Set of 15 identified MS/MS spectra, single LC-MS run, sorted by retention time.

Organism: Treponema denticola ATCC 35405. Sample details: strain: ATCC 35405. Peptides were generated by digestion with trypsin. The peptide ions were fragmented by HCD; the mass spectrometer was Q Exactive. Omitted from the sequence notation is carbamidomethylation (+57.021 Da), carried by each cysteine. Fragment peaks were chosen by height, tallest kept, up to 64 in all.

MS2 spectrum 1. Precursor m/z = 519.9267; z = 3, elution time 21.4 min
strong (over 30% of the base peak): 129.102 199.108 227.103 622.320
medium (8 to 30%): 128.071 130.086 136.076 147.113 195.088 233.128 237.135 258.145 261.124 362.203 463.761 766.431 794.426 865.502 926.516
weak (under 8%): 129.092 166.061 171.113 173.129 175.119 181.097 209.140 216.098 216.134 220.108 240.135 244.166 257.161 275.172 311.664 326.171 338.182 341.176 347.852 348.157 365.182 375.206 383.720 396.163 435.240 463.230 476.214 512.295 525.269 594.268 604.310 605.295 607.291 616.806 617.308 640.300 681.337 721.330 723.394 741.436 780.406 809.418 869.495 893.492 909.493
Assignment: (+26.02)-AEVHGSNSKPYSQK (90%)
Annotation: y1 (147.113), y2 (275.172), y3 (362.203), y4 (525.269), y5 (622.320), y5++ (311.664), y11++ (616.806), b2 (227.103), b3 (326.171), b4 (463.230), b7 (721.330), y1-H2O (129.102), y1-NH3 (130.086), y2-H2O (257.161), y2-NH3 (258.145), y5-H2O (604.310), y5-NH3 (605.295), a2 (199.108), internal PYS (348.157), internal HGSN (396.163), internal PYSQ (476.214), imm. Y (136.076), y11++ M+1 (617.308)

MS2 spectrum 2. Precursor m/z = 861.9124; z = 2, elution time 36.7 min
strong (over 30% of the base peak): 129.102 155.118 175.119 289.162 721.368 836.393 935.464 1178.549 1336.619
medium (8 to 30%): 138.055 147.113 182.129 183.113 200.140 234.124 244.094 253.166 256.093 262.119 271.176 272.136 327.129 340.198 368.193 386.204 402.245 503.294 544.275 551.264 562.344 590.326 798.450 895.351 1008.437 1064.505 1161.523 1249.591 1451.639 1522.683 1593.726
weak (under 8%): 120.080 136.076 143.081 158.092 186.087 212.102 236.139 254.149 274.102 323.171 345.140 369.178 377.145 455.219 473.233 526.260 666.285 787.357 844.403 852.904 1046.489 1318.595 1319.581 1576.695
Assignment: KAADSANEVDMSTINR isolated at M+1 (99%)
Annotation: y1 (175.119), y2 (289.162), y3 (402.245), y4 (503.294), y5 (590.326), y6 (721.368), y7 (836.393), y8 (935.464), y9 (1064.505), y10 (1178.549), y11 (1249.591), y12 (1336.619), y13 (1451.639), y14 (1522.683), y15 (1593.726), b2 (200.140), b3 (271.176), b4 (386.204), b5 (473.233), b6 (544.275), b8 (787.357), y1-NH3 (158.092), y2-NH3 (272.136), y9-H2O (1046.489), y10-NH3 (1161.523), y12-NH3 (1319.581), y15-NH3 (1576.695), b2-H2O (182.129), b2-NH3 (183.113), b3-H2O (253.166), b3-NH3 (254.149), b4-H2O (368.193), b4-NH3 (369.178), b6-H2O (526.260), precursor-NH3++ (852.904), internal AA (143.081), internal AN (186.087), internal NE (244.094), internal ADS-H2O (256.093), internal ADS (274.102), internal AADS (345.140)

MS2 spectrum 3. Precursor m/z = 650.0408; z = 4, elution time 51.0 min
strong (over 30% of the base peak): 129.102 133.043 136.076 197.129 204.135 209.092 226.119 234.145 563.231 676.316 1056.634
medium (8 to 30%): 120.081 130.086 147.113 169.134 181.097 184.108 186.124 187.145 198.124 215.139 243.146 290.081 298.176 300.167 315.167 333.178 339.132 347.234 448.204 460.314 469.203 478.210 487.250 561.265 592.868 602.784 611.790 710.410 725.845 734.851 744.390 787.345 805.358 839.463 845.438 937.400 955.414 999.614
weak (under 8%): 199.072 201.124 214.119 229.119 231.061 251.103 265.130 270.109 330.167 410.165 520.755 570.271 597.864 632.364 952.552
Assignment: EGTSAEKDHIATIDYCELDDEGK isolated at M+1 (90%)
Annotation: y1 (147.113), y2 (204.135), y3 (333.178), y4 (448.204), y5 (563.231), y6 (676.316), y7 (805.358), b9 (955.414), b9++ (478.210), b11++ (570.271), b14++ (734.851), y1-H2O (129.102), y1-NH3 (130.086), y2-H2O (186.124), y3-H2O (315.167), y7-H2O (787.345), b3-H2O (270.109), b9-H2O (937.400), b9-H2O++ (469.203), b11-H2O++ (561.265), b12-H2O++ (611.790), b14-H2O++ (725.845), internal TI-CO (187.145), internal TI-H2O (197.129), internal ID-CO (201.124), internal TI (215.139), internal ID (229.119), internal DD (231.061), internal CE (290.081), internal TID (330.167), imm. C(cam) (133.043), imm. Y (136.076)

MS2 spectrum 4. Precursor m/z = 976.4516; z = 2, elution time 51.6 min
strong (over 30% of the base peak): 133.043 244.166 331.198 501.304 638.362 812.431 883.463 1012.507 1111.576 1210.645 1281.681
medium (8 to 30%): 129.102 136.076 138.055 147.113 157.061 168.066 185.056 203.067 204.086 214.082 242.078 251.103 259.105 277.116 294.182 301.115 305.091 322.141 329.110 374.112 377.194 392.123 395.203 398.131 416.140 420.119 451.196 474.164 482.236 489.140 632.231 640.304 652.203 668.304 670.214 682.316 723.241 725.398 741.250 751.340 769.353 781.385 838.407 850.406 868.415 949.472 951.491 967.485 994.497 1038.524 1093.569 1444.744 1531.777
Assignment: DSGCSYAVVEASSHGLSPK isolated at M+1 (99%)
Annotation: y1 (147.113), y2 (244.166), y3 (331.198), y5 (501.304), y6 (638.362), y7 (725.398), y8 (812.431), y9 (883.463), y10 (1012.507), y11 (1111.576), y12 (1210.645), y13 (1281.681), y14 (1444.744), y15 (1531.777), b2 (203.067), b4 (420.119), b6 (670.214), b7 (741.250), y1-H2O (129.102), y10-H2O (994.497), y11-H2O (1093.569), b2-H2O (185.056), b3-H2O (242.078), b5-H2O (489.140), b6-H2O (652.203), b7-H2O (723.241), a4 (392.123), internal SY (251.103), internal SGC (305.091), internal SYA (322.141), internal SHGL (395.203), imm. C(cam) (133.043), imm. Y (136.076)

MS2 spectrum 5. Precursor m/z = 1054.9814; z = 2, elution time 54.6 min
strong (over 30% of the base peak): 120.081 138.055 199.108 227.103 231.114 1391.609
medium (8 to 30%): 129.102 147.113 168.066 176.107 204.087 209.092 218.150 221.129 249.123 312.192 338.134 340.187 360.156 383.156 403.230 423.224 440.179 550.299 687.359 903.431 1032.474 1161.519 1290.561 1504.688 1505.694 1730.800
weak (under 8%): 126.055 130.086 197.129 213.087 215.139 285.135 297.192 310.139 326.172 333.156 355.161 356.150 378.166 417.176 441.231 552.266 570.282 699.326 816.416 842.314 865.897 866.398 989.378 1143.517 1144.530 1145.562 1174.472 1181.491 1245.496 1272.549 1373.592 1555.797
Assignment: FTEPEITEEESEHFGQAK isolated at M+1 (99%)
Annotation: y1 (147.113), y2 (218.150), y4 (403.230), y5 (550.299), y6 (687.359), y8 (903.431), y9 (1032.474), y10 (1161.519), y11 (1290.561), y12 (1391.609), y13 (1504.688), y15 (1730.800), y15++ (865.897), b2 (249.123), b3 (378.166), y1-H2O (129.102), y1-NH3 (130.086), y10-H2O (1143.517), y11-H2O (1272.549), y12-H2O (1373.592), b2-H2O (231.114), b3-H2O (360.156), a2 (221.129), internal IT-H2O (197.129), internal EP-CO (199.108), internal EP-H2O (209.092), internal IT (215.139), internal EP (227.103), internal HF (285.135), internal FGQ (333.156), internal PEI (340.187), imm. F (120.081), y15++ M+1 (866.398), y10-H2O M+1 (1144.530), y13 M+1 (1505.694)

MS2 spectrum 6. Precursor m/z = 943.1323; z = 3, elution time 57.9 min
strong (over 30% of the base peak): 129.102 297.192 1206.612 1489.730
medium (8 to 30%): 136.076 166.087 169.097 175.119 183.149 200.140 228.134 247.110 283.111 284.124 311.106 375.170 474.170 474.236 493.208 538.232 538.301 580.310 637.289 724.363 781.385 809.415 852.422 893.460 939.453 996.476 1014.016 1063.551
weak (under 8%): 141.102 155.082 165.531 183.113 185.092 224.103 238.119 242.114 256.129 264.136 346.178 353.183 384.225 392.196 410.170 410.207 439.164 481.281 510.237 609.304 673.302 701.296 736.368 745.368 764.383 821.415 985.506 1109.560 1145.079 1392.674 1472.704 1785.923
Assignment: GAVM(+15.99)YYVGPSPAKPGEPIGSAGPTTSYR isolated at M+1 (99%)
Annotation: y1 (175.119), y6 (724.363), y7 (781.385), y8 (852.422), y9 (939.453), y10 (996.476), y11 (1109.560), y12 (1206.612), y14 (1392.674), y15 (1489.730), y15++ (745.368), y16++ (809.415), y18 (1785.923), y18++ (893.460), y20++ (985.506), y21++ (1014.016), y22++ (1063.551), y23++ (1145.079), b3 (228.134), b4 (375.170), b5 (538.232), b6 (701.296), y5-H2O (609.304), y15-NH3 (1472.704), y15-H2O++ (736.368), b5-CH4SO (474.236), a3 (200.140), a5 (510.237), a6 (673.302), internal PA-CO (141.102), internal GP (155.082), internal PA (169.097), internal PS (185.092), internal GPS-H2O (224.103), internal SPA-H2O (238.119), internal GPS (242.114), internal VM(+15.99) (247.110), internal SPA (256.129), internal M(+15.99)Y-CO (283.111), internal PGE (284.124), internal PAK (297.192), internal M(+15.99)Y (311.106), internal PSPA (353.183), internal SPAK (384.225), internal M(+15.99)YY (474.170), internal PSPAK (481.281), internal PAKPGE (580.310), imm. Y (136.076)

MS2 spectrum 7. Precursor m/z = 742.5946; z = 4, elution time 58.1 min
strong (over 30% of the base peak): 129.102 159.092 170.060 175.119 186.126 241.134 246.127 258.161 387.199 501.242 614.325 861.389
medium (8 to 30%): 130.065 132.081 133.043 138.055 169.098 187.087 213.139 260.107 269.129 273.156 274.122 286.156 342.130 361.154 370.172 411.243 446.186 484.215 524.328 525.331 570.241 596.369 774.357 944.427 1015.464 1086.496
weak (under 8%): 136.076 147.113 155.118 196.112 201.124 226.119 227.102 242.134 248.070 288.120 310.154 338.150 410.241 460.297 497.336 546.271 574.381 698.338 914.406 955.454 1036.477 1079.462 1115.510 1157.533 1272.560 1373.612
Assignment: WVCLSGKPEDLDKTDAAAM(+15.99)SCINPDR isolated at M+2 (90%)
Annotation: y1 (175.119), y3 (387.199), y4 (501.242), y5 (614.325), y6 (774.357), y7 (861.389), y9 (1079.462), b2 (286.156), b3 (446.186), y3-NH3 (370.172), y4-NH3 (484.215), y8-CH4SO (944.427), y9-CH4SO (1015.464), y10-CH4SO (1086.496), y11-CH4SO (1157.533), y12-CH4SO (1272.560), y13-CH4SO (1373.612), a2 (258.161), internal LS (201.124), internal PE (227.102), internal CL-CO (246.127), internal SC (248.070), internal VC (260.107), internal SGK (273.156), internal CL (274.122), internal TDA (288.120), internal PED (342.130), internal CLS (361.154), internal PEDLD (570.241), internal PEDLDK (698.338), imm. C(cam) (133.043), imm. W (159.092)

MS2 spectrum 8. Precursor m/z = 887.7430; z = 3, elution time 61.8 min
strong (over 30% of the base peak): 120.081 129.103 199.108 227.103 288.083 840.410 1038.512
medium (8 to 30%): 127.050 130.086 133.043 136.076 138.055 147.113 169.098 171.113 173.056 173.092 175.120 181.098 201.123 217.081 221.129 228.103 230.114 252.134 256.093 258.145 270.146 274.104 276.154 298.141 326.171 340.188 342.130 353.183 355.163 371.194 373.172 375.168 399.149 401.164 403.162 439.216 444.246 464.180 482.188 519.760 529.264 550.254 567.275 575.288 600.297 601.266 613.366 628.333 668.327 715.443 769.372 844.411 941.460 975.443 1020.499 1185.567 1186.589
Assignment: GDDIKVSEMPEDGTFPTATTQYEK isolated at M+2 (99%)
Annotation: y1 (147.113), y2 (276.154), y3 (439.216), y4 (567.275), y5 (668.327), y6 (769.372), y7 (840.410), y8 (941.460), y9 (1038.512), y9++ (519.760), y10 (1185.567), y21++ (1186.589), b2 (173.056), b3 (288.083), b4 (401.164), b5 (529.264), b6 (628.333), b8 (844.411), b9 (975.443), b11++ (601.266), y1-H2O (129.103), y1-NH3 (130.086), y2-H2O (258.145), y4-NH3 (550.254), y9-H2O (1020.499), a4 (373.172), internal PT-CO (171.113), internal TA (173.092), internal PT-H2O (181.098), internal PT (199.108), internal SE (217.081), internal PE (227.103), internal TQ (230.114), internal PTA-H2O (252.134), internal DGT-H2O (256.093), internal PTA (270.146), internal DGT (274.104), internal PED (342.130), internal PTAT (371.194), internal PEDG (399.149), internal KVSE (444.246), internal PTATTQ (600.297), imm. F (120.081), imm. Y (136.076)

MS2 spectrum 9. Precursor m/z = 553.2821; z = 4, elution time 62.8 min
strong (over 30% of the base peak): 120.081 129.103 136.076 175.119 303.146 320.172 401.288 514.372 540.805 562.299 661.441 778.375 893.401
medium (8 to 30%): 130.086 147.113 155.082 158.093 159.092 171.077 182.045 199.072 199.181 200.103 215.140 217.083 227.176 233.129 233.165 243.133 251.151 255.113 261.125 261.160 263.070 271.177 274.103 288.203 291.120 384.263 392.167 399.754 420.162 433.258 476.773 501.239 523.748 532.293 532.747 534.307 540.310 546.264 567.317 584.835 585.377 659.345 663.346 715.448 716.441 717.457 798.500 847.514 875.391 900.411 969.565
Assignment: YRLETDDM(+15.99)AQGNHFLLLR isolated at M+2 (99%)
Annotation: y1 (175.119), y2 (288.203), y3 (401.288), y4 (514.372), y5 (661.441), y6 (798.500), y6++ (399.754), y8 (969.565), y10++ (584.835), b2 (320.172), b3 (433.258), b4 (562.299), b5 (663.346), b6 (778.375), b7 (893.401), y1-NH3 (158.093), y2-NH3 (271.177), y3-NH3 (384.263), y8-NH3++ (476.773), y9-NH3++ (540.805), b2-NH3 (303.146), b7-H2O (875.391), a4 (534.307), internal TD-H2O (199.072), internal LL-CO (199.181), internal AQ (200.103), internal LE-CO (215.140), internal TD (217.083), internal LL (227.176), internal FL-CO (233.165), internal LE (243.133), internal FL (261.160), internal DM(+15.99) (263.070), imm. F (120.081), imm. Y (136.076)

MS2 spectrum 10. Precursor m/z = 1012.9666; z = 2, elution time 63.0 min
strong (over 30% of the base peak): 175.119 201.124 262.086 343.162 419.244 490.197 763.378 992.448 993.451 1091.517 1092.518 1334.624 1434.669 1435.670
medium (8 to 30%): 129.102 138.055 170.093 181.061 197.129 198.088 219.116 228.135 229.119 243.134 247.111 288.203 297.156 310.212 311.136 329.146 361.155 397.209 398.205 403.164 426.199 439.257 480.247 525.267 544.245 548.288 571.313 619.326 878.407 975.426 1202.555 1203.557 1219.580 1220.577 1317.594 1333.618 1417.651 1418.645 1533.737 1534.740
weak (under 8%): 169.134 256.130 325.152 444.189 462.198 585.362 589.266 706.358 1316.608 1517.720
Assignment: DINM(+15.99)VTNQVNDGSAEMLR isolated at M+2 (99%)
Annotation: y1 (175.119), y2 (288.203), y3 (419.244), y4 (548.288), y5 (619.326), y6 (706.358), y7 (763.378), y8 (878.407), y9 (992.448), y10 (1091.517), y11 (1219.580), y12 (1333.618), y13 (1434.669), y14 (1533.737), b2 (229.119), b3 (343.162), b4 (490.197), b5 (589.266), y9-NH3 (975.426), y11-NH3 (1202.555), y13-NH3 (1417.651), b3-H2O (325.152), b4-CH4SO (426.199), b5-CH4SO (525.267), a2 (201.124), internal M(+15.99)V-CO (219.116), internal IN (228.135), internal M(+15.99)V (247.111), internal NM(+15.99) (262.086), internal VND (329.146), internal NM(+15.99)V (361.155), y9 M+1 (993.451), y10 M+1 (1092.518), y11-NH3 M+1 (1203.557), y11 M+1 (1220.577), y12 M+1 (1334.624), y13-NH3 M+1 (1418.645), y13 M+1 (1435.670), y14 M+1 (1534.740)

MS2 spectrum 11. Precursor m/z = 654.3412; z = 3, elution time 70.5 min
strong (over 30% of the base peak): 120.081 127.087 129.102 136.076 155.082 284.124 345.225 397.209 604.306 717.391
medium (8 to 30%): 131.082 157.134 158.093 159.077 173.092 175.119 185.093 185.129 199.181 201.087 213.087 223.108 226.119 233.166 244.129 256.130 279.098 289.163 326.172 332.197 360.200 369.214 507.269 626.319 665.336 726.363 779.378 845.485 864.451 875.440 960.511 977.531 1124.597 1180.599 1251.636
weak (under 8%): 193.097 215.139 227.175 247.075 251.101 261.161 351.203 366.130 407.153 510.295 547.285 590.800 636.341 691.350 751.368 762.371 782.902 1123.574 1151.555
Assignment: (+26.02)-AGELLAEAGYDKLGSDGIR (90%)
Annotation: y1 (175.119), y3 (345.225), y5 (547.285), y6 (604.306), y7 (717.391), y8 (845.485), y9 (960.511), y10 (1123.574), y11 (1180.599), y11++ (590.800), y12 (1251.636), y12++ (626.319), y14++ (726.363), y15++ (782.902), b2 (155.082), b3 (284.124), b4 (397.209), b5 (510.295), y1-NH3 (158.093), a2 (127.087), a3 (256.130), a4 (369.214), internal LA-CO (157.134), internal AE-CO (173.092), internal LA (185.129), internal LL-CO (199.181), internal AE (201.087), internal LL (227.175), internal DK (244.129), internal YD-CO (251.101), internal YD (279.098), imm. Y (136.076)

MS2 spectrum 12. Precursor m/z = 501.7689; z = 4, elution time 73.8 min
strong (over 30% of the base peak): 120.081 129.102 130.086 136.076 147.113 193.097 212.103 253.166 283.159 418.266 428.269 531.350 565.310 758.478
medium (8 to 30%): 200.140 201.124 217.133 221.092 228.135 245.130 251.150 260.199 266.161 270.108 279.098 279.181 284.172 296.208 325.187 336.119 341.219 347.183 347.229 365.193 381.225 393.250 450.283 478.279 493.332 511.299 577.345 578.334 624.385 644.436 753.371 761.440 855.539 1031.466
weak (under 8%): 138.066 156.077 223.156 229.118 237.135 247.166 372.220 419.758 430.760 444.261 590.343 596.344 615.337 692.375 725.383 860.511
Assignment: (+26.02)-LRPGDMGYDIVHLNLHK (90%)
Annotation: y1 (147.113), y2 (284.172), y4 (511.299), y5 (624.385), y6 (761.440), y6++ (381.225), y7 (860.511), y7++ (430.760), b2 (296.208), b4 (450.283), b5 (565.310), b5++ (283.159), b7 (753.371), b9 (1031.466), y1-H2O (129.102), y1-NH3 (130.086), y2-H2O (266.161), b2-NH3 (279.181), b4-NH3++ (217.133), internal PGD (270.108), internal GYD (336.119), internal LNL (341.219), internal HLN (365.193), internal HLNL (478.279), imm. Y (136.076)

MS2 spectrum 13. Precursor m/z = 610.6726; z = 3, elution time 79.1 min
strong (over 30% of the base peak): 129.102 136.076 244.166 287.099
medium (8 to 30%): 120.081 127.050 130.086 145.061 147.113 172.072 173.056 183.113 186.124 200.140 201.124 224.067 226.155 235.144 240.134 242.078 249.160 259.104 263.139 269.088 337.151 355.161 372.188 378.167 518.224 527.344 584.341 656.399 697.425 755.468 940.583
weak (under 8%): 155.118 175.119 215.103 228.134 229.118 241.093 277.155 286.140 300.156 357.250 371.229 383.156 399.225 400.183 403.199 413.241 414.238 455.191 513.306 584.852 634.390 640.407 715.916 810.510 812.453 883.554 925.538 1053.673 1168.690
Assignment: N(+0.98)GNIYVDLGKVEGLLPK (90%); NGN(+0.98)IYVDLGKVEGLLPK (5%)
Annotation (best match): y1 (147.113), y2 (244.166), y3 (357.250), y6 (656.399), y7 (755.468), y8 (883.554), y9 (940.583), y10 (1053.673), y11 (1168.690), y11++ (584.852), y12++ (634.390), y13++ (715.916), b2 (173.056), b3 (287.099), b4 (400.183), y1-H2O (129.102), y1-NH3 (130.086), y2-H2O (226.155), b3-H2O (269.088), b4-NH3 (383.156), a2 (145.061), a3 (259.104), a4 (372.188), internal GN (172.072), internal GK (186.124), internal NI-CO (200.140), internal DL-CO (201.124), internal VD (215.103), internal NI (228.134), internal DL (229.118), internal YV-CO (235.144), internal IY-CO (249.160), internal YV (263.139), internal IY (277.155), internal DLG (286.140), internal EGL (300.156), internal YVD (378.167), internal VEGL (399.225), internal EGLL (413.241), internal DLGK (414.238), imm. Y (136.076)

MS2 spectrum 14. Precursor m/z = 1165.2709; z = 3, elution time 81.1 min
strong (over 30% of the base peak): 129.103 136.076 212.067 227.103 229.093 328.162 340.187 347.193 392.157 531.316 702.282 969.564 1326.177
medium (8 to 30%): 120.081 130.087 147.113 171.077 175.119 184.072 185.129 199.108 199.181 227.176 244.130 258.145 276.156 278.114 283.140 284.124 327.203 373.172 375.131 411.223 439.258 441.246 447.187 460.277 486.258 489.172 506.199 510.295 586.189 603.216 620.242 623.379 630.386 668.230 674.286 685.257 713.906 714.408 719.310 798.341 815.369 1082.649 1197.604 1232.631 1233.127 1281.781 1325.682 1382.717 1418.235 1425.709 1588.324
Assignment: NNYNNVLIITDGVFSM(+15.99)DGDIAKLPEIVALAEK isolated at M+1 (90%)
Annotation: y1 (147.113), y2 (276.156), y3 (347.193), y4 (460.277), y5 (531.316), y6 (630.386), y9 (969.564), y10 (1082.649), y12 (1281.781), b2 (229.093), b3 (392.157), b4 (506.199), b5 (620.242), b6 (719.310), y1-H2O (129.103), y1-NH3 (130.087), y2-H2O (258.145), b2-NH3 (212.067), b3-NH3 (375.131), b4-NH3 (489.172), b5-NH3 (603.216), b6-NH3 (702.282), b7-NH3 (815.369), internal IA (185.129), internal PE-CO (199.108), internal LI-CO (199.181), internal PE (227.103), internal LI (227.176), internal NY (278.114), internal NVL (327.203), internal NNV (328.162), internal LPE (340.187), internal TDGV (373.172), internal PEIV (439.258), internal NNVL (441.246), internal PEIVA (510.295), internal PEIVAL (623.379), imm. F (120.081), imm. Y (136.076)

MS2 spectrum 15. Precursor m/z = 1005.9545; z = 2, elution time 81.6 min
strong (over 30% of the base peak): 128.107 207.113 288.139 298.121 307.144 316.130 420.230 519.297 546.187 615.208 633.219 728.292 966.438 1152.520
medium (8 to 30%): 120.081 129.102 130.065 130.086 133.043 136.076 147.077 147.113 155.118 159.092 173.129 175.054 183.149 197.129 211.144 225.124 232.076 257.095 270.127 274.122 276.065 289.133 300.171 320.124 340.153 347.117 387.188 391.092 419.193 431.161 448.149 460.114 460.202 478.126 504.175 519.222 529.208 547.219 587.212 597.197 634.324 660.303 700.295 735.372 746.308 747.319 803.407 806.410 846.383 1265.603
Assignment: (+42.01)-ICDDSILWCATDVLCK (90%)
Annotation: y1 (147.113), y2 (307.144), y3 (420.230), y4 (519.297), y5 (634.324), y6 (735.372), y7 (806.410), y8 (966.438), y9 (1152.520), y10 (1265.603), b2 (316.130), b3 (431.161), b4 (546.187), b5 (633.219), b6 (746.308), y1-H2O (129.102), y1-NH3 (130.086), y2-H2O (289.133), b2-H2O (298.121), b5-H2O (615.208), b6-H2O (728.292), a1 (128.107), a2 (288.139), internal CA (232.076), internal LC (274.122), internal CD (276.065), internal LW (300.171), internal WC (347.117), internal ATDV (387.188), internal CDD (391.092), internal CATD (448.149), internal LWC (460.202), internal CDDS (478.126), imm. C(cam) (133.043), imm. W (159.092)